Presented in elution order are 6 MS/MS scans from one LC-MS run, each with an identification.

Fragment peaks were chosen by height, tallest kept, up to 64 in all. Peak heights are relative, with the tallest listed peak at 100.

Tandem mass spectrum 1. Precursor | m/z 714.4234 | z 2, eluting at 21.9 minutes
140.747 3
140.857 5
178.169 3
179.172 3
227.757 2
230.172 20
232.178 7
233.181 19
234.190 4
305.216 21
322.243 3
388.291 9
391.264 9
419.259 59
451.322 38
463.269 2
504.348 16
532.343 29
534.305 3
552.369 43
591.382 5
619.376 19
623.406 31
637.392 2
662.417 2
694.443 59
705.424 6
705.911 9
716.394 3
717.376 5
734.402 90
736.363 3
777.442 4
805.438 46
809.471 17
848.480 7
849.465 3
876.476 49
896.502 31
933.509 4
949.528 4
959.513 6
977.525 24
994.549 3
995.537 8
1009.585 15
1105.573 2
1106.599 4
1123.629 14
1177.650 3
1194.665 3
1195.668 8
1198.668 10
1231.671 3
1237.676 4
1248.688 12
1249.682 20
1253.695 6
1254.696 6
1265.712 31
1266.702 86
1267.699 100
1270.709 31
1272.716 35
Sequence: (tmtpro)-NLSDAATK(tmtpro)
Match probability: 0.99
Close rivals: none
Modifications: a TMTpro tag on the N-terminus and a TMTpro tag on K8
Elemental formula: C49[13C]14H108N12[15N]4O20
Error: +3.2 ppm
Explained intensity: 57%
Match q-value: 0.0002
Source protein: Catenin beta-1 (CTNNB1, P35222)
Position in protein: 387-394
Fragment assignments:
* 451.322 = y1
* 552.369 = y2
* 623.406 = y3
* 694.443 = y4
* 809.471 = y5
* 896.502 = y6
* 1009.585 = y7
* 419.259 = b1
* 532.343 = b2
* 619.376 = b3
* 734.402 = b4
* 805.438 = b5
* 876.476 = b6
* 977.525 = b7
* 716.394 = b4-18
* 717.376 = b4-17
* 959.513 = b7-18
* 391.264 = a1
* 504.348 = a2
* 591.382 = a3
* 777.442 = a5
* 848.480 = a6
* 949.528 = a7
* 705.424 = prec-18^2
* 705.911 = prec-17^2
* 305.216 = whole tag

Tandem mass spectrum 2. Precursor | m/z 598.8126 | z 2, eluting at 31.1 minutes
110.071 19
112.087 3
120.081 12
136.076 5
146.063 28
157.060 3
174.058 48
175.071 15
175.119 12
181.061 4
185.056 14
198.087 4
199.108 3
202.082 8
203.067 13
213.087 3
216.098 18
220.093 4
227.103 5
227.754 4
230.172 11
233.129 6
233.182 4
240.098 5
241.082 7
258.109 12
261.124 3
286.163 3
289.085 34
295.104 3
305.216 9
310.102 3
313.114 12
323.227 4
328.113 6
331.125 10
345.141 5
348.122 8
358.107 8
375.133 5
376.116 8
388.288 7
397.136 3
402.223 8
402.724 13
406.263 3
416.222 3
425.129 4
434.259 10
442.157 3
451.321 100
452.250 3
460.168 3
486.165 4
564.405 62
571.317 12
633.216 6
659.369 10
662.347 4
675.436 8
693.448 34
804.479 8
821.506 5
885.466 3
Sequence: (ac)-MDSQELK(tmtpro)
Match probability: 0.99
Close rivals: none
Modifications: acetylation on the N-terminus and a TMTpro tag on K7
Elemental formula: C44[13C]7H86N10[15N]2O18S
Error: +2.3 ppm
Explained intensity: 68%
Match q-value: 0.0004
Source protein: Tetratricopeptide repeat protein 21B (TTC21B, Q7Z4L5)
Position in protein: 1-7
Fragment assignments:
* 451.321 = y1
* 564.405 = y2
* 693.448 = y3
* 821.506 = y4
* 174.058 = b1
* 289.085 = b2
* 376.116 = b3
* 633.216 = b5
* 675.436 = y3-18
* 804.479 = y4-17
* 358.107 = b3-18
* 486.165 = b4-18
* 146.063 = a1
* 348.122 = a3
* 175.071 = int(DS-28)
* 185.056 = int(DS-18)
* 198.087 = int(SQ-18)
* 203.067 = int(DS)
* 216.098 = int(SQ)
* 240.098 = int(QE-18)
* 258.109 = int(QE)
* 313.114 = int(DSQ-18)
* 331.125 = int(DSQ)
* 345.141 = int(SQE)
* 460.168 = int(DSQE)
* 305.216 = whole tag

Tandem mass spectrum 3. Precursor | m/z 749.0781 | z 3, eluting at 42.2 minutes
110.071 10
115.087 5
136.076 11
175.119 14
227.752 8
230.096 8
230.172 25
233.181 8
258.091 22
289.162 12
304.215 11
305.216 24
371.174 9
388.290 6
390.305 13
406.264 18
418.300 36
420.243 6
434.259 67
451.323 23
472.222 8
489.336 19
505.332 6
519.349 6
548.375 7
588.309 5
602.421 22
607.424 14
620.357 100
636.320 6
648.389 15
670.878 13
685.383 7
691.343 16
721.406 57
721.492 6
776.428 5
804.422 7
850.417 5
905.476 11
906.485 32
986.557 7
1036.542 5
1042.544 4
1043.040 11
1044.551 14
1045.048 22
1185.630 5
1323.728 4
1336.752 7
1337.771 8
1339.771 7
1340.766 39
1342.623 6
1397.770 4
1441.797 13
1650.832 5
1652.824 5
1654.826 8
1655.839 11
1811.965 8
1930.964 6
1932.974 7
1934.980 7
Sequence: (tmtpro)-EPC(cam)ITPSGITYDRK(tmtpro)
Match probability: 0.99
Close rivals: none
Modifications: a TMTpro tag on the N-terminus, carbamidomethylation on C3 and a TMTpro tag on K14
Elemental formula: C86[13C]14H163N21[15N]4O30S
Error: +2.5 ppm
Explained intensity: 43%
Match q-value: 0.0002
Source protein: E3 ubiquitin-protein ligase CHIP (STUB1, Q9UNE7)
Position in protein: 242-255
Fragment assignments:
* 451.323 = y1
* 607.424 = y2
* 304.215 = y2^2
* 986.557 = y5
* 1340.766 = y9
* 670.878 = y9^2
* 1441.797 = y10
* 721.406 = y10^2
* 1811.965 = y13
* 906.485 = y13^2
* 434.259 = b1
* 691.343 = b3
* 804.422 = b4
* 905.476 = b5
* 1323.728 = y9-17
* 406.264 = a1
* 776.428 = a4
* 371.174 = int(PC(cam)I)
* 472.222 = int(PC(cam)IT)
* 136.076 = immonium Y
* 305.216 = whole tag

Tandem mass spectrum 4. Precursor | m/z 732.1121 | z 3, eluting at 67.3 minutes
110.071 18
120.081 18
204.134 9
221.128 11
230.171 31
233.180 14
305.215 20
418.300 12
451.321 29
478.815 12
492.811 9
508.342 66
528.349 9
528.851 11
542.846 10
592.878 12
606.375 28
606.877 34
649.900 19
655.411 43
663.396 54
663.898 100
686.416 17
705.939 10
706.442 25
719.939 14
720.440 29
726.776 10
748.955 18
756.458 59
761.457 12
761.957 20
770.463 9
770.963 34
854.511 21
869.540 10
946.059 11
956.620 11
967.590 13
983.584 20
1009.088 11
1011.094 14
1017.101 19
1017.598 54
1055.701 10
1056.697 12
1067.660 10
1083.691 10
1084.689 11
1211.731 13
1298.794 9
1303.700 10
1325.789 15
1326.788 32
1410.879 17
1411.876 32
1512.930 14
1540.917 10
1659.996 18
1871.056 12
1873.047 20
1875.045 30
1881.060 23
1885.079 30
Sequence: (tmtpro)-LERPAIVQNITFGK(tmtpro)
Match probability: 0.99
Close rivals: none
Modifications: a TMTpro tag on the N-terminus and a TMTpro tag on K14
Elemental formula: C88[13C]14H170N22[15N]4O26
Error: +0.6 ppm
Explained intensity: 40%
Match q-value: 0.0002
Source protein: Muskelin (MKLN1, Q9UL63)
Position in protein: 62-75
Fragment assignments:
* 451.321 = y1
* 508.342 = y2
* 655.411 = y3
* 756.458 = y4
* 869.540 = y5
* 983.584 = y6
* 418.300 = b1
* 492.811 = b6^2
* 1083.691 = b7
* 606.375 = b8^2
* 1325.789 = b9
* 663.396 = b9^2
* 719.939 = b10^2
* 770.463 = b11^2
* 686.416 = b3-17
* 854.511 = b5-17
* 967.590 = b6-17
* 761.457 = b11-18^2
* 120.081 = immonium F
* 305.215 = whole tag
* 606.877 = b8^2 isotope
* 761.957 = b11-18^2 isotope
* 1084.689 = b7 isotope

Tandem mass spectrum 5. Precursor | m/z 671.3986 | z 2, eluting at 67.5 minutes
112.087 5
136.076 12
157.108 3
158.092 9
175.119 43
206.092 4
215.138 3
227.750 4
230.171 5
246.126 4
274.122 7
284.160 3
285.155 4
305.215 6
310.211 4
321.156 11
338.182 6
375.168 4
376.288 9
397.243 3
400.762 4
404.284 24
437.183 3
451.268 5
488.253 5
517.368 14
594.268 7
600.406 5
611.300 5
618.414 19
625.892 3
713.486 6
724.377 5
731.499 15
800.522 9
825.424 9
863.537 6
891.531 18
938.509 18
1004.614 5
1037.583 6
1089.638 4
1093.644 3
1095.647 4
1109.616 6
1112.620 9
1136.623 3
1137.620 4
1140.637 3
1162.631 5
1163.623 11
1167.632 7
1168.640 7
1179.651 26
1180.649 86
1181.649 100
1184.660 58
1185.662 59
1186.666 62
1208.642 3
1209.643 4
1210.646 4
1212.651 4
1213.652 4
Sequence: (tmtpro)-VITLC(cam)LYR
Match probability: 0.99
Close rivals: none
Modifications: a TMTpro tag on the N-terminus and carbamidomethylation on C5
Elemental formula: C55[13C]7H105N13[15N]2O15S
Error: +1.2 ppm
Explained intensity: 34%
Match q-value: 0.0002
Source protein: Cleavage and polyadenylation specificity factor subunit 1 (CPSF1, Q10570)
Position in protein: 695-702
Fragment assignments:
* 175.119 = y1
* 338.182 = y2
* 451.268 = y3
* 611.300 = y4
* 724.377 = y5
* 825.424 = y6
* 938.509 = y7
* 404.284 = b1
* 517.368 = b2
* 618.414 = b3
* 731.499 = b4
* 891.531 = b5
* 1004.614 = b6
* 157.108 = y1-18
* 158.092 = y1-17
* 321.156 = y2-17
* 594.268 = y4-17
* 600.406 = b3-18
* 713.486 = b4-18
* 376.288 = a1
* 863.537 = a5
* 375.168 = int(TLC(cam))
* 437.183 = int(C(cam)LY)
* 488.253 = int(ITLC(cam))
* 112.087 = immonium R-17
* 136.076 = immonium Y
* 305.215 = whole tag

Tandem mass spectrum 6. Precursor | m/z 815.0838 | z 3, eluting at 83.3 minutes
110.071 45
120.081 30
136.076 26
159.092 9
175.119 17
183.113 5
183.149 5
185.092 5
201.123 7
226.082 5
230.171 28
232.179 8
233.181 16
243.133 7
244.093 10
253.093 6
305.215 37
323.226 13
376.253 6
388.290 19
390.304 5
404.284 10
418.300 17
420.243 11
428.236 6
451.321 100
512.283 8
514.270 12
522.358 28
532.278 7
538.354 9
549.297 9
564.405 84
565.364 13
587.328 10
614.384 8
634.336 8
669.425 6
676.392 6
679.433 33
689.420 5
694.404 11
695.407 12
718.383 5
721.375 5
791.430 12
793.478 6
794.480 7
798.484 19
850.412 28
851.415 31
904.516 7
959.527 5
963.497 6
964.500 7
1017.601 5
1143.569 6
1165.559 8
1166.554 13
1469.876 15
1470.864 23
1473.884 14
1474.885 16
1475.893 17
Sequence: (tmtpro)-DVDSEISDLENEVENK(tmtpro)
Match probability: 0.99
Close rivals: none
Modifications: a TMTpro tag on the N-terminus and a TMTpro tag on K16
Elemental formula: C90[13C]14H169N21[15N]4O41
Error: +1.5 ppm
Explained intensity: 26%
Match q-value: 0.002
Source protein: Structural maintenance of chromosomes protein 6 (SMC6, Q96SB8)
Position in protein: 663-678
Fragment assignments:
* 451.321 = y1
* 565.364 = y2
* 694.404 = y3
* 793.478 = y4
* 420.243 = b1
* 634.336 = b3
* 721.375 = b4
* 850.412 = b5
* 963.497 = b6
* 1165.559 = b8
* 676.392 = y3-18
* 904.516 = y5-18
* 305.215 = whole tag
* 964.500 = b6 isotope

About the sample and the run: Species sampled: Homo sapiens. Sample details: material: cells. Peptides were produced with trypsin as the protease. Fragmentation used: HCD.